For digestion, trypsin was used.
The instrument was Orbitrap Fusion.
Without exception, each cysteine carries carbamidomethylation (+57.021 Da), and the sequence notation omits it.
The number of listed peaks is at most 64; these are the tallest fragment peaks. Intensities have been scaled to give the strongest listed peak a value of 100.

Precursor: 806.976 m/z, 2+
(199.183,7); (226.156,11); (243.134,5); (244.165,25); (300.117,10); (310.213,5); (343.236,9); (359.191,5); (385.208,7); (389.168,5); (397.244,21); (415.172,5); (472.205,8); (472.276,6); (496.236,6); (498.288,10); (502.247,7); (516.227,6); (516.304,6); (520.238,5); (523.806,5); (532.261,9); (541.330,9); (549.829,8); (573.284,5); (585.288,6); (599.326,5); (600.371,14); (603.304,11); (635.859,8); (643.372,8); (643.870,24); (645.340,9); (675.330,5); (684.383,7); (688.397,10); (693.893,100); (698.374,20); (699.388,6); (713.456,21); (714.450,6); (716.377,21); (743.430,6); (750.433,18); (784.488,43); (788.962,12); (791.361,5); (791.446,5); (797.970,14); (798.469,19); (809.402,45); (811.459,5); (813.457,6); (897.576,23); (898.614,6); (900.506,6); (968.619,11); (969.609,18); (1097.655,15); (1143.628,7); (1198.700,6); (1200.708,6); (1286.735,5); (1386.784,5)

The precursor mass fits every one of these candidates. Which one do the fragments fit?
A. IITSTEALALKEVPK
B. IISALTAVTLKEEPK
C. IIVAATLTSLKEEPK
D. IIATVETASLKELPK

A
b and y ions matched to peaks: 19 for A, 7 for B, 6 for C and 4 for D.

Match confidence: very strong
Fragment assignments: 244.165 (y2), 343.236 (y3), 472.276 (y4), 600.371 (y5), 713.456 (y6), 784.488 (y7), 897.576 (y8), 968.619 (y9), 1097.655 (y10), 1198.700 (y11), 643.372 (y12^2), 1386.784 (y13), 693.893 (y13^2), 750.433 (y14^2), 516.304 (b5), 645.340 (b6), 716.377 (b7), 900.506 (b9), 635.859 (b12^2), 226.156 (y2-18), 310.213 (b3-18), 397.244 (b4-18), 498.288 (b5-18), 698.374 (b7-18), 811.459 (b8-18), 199.183 (a2), 797.970 (prec-18^2), 798.469 (prec-17^2), 385.208 (internal EALA), 389.168 (internal STEA)